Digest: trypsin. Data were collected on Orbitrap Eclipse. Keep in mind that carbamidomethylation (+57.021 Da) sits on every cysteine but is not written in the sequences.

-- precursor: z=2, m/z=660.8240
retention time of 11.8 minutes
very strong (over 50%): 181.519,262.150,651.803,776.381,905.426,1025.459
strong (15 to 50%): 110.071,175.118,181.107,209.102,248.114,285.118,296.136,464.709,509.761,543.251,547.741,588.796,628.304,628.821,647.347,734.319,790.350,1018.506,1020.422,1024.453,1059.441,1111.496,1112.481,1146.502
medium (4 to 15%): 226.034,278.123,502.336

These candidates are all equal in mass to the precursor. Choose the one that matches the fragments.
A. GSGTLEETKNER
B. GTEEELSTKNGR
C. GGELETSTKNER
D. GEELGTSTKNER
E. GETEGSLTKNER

Result: A, GSGTLEETKNER. Count the b and y ions that match: 7 for A, 1 for B, 2 for C, 2 for D and 2 for E.

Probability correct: 0.99
Explained peaks: y1 = 175.12; b4-H2O = 285.12; y8 2+ = 509.76; y10 2+ = 588.80; y5 = 647.35; parent-H2O 2+ = 651.80; y6 = 776.38; y7 = 905.43; y8 = 1018.51; b11 = 1146.50